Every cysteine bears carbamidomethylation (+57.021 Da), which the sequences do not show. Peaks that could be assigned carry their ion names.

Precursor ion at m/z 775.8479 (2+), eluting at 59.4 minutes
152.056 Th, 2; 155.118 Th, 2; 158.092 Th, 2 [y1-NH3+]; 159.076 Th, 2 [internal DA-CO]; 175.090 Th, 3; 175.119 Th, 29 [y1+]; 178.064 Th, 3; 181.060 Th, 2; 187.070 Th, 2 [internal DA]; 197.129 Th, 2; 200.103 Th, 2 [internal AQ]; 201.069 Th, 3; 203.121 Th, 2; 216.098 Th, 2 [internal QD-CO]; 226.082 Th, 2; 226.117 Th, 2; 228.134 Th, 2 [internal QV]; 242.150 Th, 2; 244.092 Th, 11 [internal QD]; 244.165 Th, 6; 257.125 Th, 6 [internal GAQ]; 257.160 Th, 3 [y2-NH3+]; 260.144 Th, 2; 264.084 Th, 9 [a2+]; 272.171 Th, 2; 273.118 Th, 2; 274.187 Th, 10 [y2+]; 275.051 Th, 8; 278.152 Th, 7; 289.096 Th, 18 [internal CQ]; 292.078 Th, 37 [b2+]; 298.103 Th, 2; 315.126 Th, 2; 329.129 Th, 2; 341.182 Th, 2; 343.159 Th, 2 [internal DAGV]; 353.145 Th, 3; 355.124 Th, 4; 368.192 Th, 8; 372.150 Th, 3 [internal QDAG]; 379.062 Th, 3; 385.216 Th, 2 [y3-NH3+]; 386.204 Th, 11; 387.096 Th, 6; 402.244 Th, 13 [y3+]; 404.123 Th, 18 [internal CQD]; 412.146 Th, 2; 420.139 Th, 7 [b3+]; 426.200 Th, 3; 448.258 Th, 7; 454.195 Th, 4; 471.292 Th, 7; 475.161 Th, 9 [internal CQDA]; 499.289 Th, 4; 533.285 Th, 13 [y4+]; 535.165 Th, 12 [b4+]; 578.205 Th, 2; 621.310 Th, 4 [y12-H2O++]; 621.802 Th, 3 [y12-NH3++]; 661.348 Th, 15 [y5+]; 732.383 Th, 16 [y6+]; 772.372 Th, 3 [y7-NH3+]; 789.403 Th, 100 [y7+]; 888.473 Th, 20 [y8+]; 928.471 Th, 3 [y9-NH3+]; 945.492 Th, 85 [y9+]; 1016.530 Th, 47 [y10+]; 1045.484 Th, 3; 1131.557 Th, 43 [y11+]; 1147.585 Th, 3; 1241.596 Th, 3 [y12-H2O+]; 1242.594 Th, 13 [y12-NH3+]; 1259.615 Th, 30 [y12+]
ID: MCQDAGVGAQMQVR
Probability: 99%
Also possible: none close
PTMs: only the fixed ones | Monoisotopic mass: 1549.6800 Da | Error: +0.8 ppm | Matched intensity: 82% | From protein: Microcystinase C (SPO1209, Q5LU49) | Protein positions: 338-351 | Measured neutral mass: 1549.681 Da | Order taken from the database: M1-C2

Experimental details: Organisms in this study: Alteromonas macleodii and Ruegeria pomeroyi DSS-3. Sample details: strain: DSS-3; material: cells; medium: acetate. The protease used was trypsin. The experiment used Orbitrap Fusion as its mass spectrometer.